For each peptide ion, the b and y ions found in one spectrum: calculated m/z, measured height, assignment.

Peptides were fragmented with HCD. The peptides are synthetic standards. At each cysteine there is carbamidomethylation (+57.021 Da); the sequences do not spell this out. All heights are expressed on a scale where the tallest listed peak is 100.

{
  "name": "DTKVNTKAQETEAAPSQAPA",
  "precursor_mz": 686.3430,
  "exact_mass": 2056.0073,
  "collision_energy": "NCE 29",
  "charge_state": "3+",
  "m_z": [173.092, 187.108, 217.082, 258.145, 345.177, 444.245, 558.288, 570.288, 641.325, 659.336, 673.333, 708.852, 744.370, 750.370, 787.431, 836.413, 858.468, 900.442, 935.961, 986.527, 1115.569, 1416.697, 1487.734],
  "rel": [1, 100, 3, 10, 1, 3, 3, 2, 3, 2, 2, 4, 18, 1, 1, 3, 1, 6, 11, 1, 1, 1, 3],
  "annotation": ["b3^2", "y2", "b2", "y3", "b3", "b4", "b5", "y6", "y7", "b6", "b12^2", "b13^2", "b14^2", "y15^2", "b7", "b16^2", "b8", "b17^2", "b18^2", "b9", "b10", "b13", "b14"]
}

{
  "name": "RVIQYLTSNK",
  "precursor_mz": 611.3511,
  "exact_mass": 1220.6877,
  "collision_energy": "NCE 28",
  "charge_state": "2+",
  "m_z": [147.113, 256.177, 261.156, 330.695, 348.188, 369.261, 387.237, 437.761, 449.235, 497.319, 562.320, 660.383, 725.383, 773.467, 853.441, 874.515, 961.547, 966.525, 1065.594, 1075.589],
  "rel": [40, 4, 48, 8, 52, 14, 8, 23, 42, 42, 13, 65, 10, 100, 6, 82, 79, 5, 4, 66],
  "annotation": ["y1", "b2", "y2", "b5^2", "y3", "b3", "b6^2", "b7^2", "y4", "b4", "y5", "b5", "y6", "b6", "y7", "b7", "b8", "y8", "y9", "b9"]
}

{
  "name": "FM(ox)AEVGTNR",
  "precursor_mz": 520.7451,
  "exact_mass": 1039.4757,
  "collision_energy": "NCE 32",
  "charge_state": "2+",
  "m_z": [175.119, 273.653, 289.162, 295.111, 366.148, 390.210, 447.231, 495.191, 546.299, 594.259, 675.342, 746.379, 893.415],
  "rel": [4, 1, 2, 23, 10, 2, 31, 5, 31, 1, 23, 100, 5],
  "annotation": ["y1", "y5^2", "y2", "b2", "b3", "y3", "y4", "b4", "y5", "b5", "y6", "y7", "y8"]
}

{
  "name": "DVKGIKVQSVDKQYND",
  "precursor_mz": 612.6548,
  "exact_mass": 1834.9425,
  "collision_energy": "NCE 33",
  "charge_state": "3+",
  "m_z": [134.045, 215.103, 248.088, 343.198, 370.737, 400.219, 411.151, 434.766, 441.204, 478.282, 513.303, 527.816, 539.210, 548.749, 585.330, 641.398, 649.377, 662.331, 667.305, 713.407, 718.873, 740.466, 747.383, 782.332, 811.431, 851.960, 868.525, 881.400, 955.557, 968.432, 1054.625, 1096.491, 1195.559],
  "rel": [34, 44, 73, 9, 8, 32, 29, 8, 11, 14, 55, 12, 14, 4, 44, 17, 20, 24, 26, 34, 10, 16, 100, 50, 83, 8, 6, 20, 16, 45, 8, 14, 12],
  "annotation": ["y1", "b2", "y2", "b3", "b7^2", "b4", "y3", "b8^2", "y7^2", "b9^2", "b5", "b10^2", "y4", "y9^2", "b11^2", "b6", "b12^2", "y11^2", "y5", "b13^2", "y12^2", "b7", "y13^2", "y6", "y14^2", "b15^2", "b8", "y7", "b9", "y8", "b10", "y9", "y10"]
}

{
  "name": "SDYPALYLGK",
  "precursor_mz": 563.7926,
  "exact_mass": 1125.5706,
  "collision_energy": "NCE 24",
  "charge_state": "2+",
  "m_z": [147.113, 203.066, 204.134, 317.218, 366.130, 381.231, 462.763, 480.282, 593.366, 647.304, 664.403, 761.456, 923.451, 924.519],
  "rel": [7, 18, 6, 4, 12, 34, 41, 7, 6, 4, 12, 100, 5, 12],
  "annotation": ["y1", "b2", "y2", "y3", "b3", "y7^2", "y8^2", "y4", "y5", "b6", "y6", "y7", "b8", "y8"]
}

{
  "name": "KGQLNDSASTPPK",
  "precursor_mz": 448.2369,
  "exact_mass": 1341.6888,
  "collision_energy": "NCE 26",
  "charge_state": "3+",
  "m_z": [147.113, 171.113, 186.124, 221.637, 244.166, 265.153, 271.158, 314.182, 328.672, 341.218, 344.187, 372.188, 427.266, 442.266, 529.298, 541.309, 598.799, 600.335, 656.336, 687.367, 743.368, 802.394, 814.405, 901.437, 1002.485],
  "rel": [5, 3, 3, 2, 14, 2, 3, 12, 11, 100, 1, 9, 21, 17, 54, 9, 1, 45, 42, 13, 21, 8, 12, 2, 1],
  "annotation": ["y1", "y3^2", "b2", "y4^2", "y2", "y5^2", "b5^2", "b3", "b6^2", "y3", "y7^2", "b7^2", "b4", "y4", "y5", "b5", "b12^2", "y6", "b6", "y7", "b7", "y8", "b8", "b9", "b10"]
}

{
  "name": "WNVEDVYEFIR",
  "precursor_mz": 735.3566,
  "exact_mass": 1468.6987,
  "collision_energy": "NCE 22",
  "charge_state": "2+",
  "m_z": [175.119, 288.203, 301.130, 400.198, 435.271, 529.241, 564.314, 585.295, 642.317, 644.267, 743.336, 826.446, 906.399, 941.473, 1035.442, 1070.515, 1169.584, 1182.510, 1283.627, 1295.594],
  "rel": [16, 10, 100, 42, 19, 15, 25, 7, 2, 9, 11, 25, 3, 50, 3, 84, 80, 2, 16, 5],
  "annotation": ["y1", "y2", "b2", "b3", "y3", "b4", "y4", "y9^2", "y10^2", "b5", "b6", "y6", "b7", "y7", "b8", "y8", "y9", "b9", "y10", "b10"]
}

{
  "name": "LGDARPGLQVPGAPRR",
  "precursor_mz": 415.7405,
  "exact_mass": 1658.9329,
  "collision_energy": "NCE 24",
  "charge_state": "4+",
  "m_z": [171.113, 175.119, 214.640, 218.466, 257.143, 286.140, 327.196, 376.730, 383.228, 390.722, 428.273, 435.262, 440.759, 454.751, 458.941, 497.283, 513.278, 516.290, 556.331, 574.338, 653.384, 752.453, 780.436, 908.495],
  "rel": [3, 1, 1, 1, 1, 1, 6, 2, 1, 1, 1, 1, 1, 1, 26, 29, 1, 100, 1, 2, 3, 1, 1, 1],
  "annotation": ["b2", "y1", "y3^2", "y6^3", "b5^2", "b3", "y6^2", "y7^2", "y11^3", "b8^2", "y3", "y12^3", "y8^2", "b9^2", "y13^3", "y14^3", "b5", "y15^3", "y5", "y11^2", "y6", "y7", "b8", "b9"]
}

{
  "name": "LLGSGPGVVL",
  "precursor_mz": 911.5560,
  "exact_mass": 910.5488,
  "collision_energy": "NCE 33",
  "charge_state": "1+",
  "m_z": [227.175, 231.170, 284.197, 330.239, 371.229, 387.260, 428.250, 484.313, 525.303, 541.334, 582.325, 628.366, 681.393, 685.388, 780.461, 798.472],
  "rel": [16, 9, 9, 3, 10, 2, 12, 100, 3, 30, 16, 4, 42, 6, 15, 3],
  "annotation": ["b2", "y2", "b3", "y3", "b4", "y4", "b5", "y5", "b6", "y6", "b7", "y7", "b8", "y8", "b9", "y9"]
}

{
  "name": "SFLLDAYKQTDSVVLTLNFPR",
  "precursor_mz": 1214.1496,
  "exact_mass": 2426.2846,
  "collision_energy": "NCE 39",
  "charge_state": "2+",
  "m_z": [175.119, 235.108, 272.172, 348.192, 419.240, 461.276, 533.283, 576.303, 646.367, 647.340, 747.415, 860.499, 959.567, 1058.636, 1066.557, 1145.668, 1260.695, 1361.742, 1489.801, 1617.896, 1781.932],
  "rel": [16, 100, 22, 45, 13, 7, 13, 6, 19, 5, 19, 24, 20, 11, 8, 62, 24, 40, 42, 21, 6],
  "annotation": ["y1", "b2", "y2", "b3", "y3", "b4", "y4", "b5", "y5", "b6", "y6", "y7", "y8", "y9", "b9", "y10", "y11", "y12", "y13", "y14", "b16"]
}

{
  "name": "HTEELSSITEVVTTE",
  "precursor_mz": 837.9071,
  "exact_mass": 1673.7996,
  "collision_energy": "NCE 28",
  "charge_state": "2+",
  "m_z": [148.060, 249.108, 350.156, 449.219, 449.224, 497.199, 499.743, 564.264, 610.283, 613.799, 663.333, 697.315, 713.857, 784.347, 897.431, 998.479, 1127.521, 1226.590, 1325.658],
  "rel": [35, 80, 52, 21, 21, 11, 22, 19, 22, 77, 15, 16, 31, 14, 40, 19, 82, 100, 65],
  "annotation": ["y1", "y2", "y3", "b8^2", "y4", "b4", "b9^2", "b10^2", "b5", "b11^2", "b12^2", "b6", "b13^2", "b7", "b8", "b9", "b10", "b11", "b12"]
}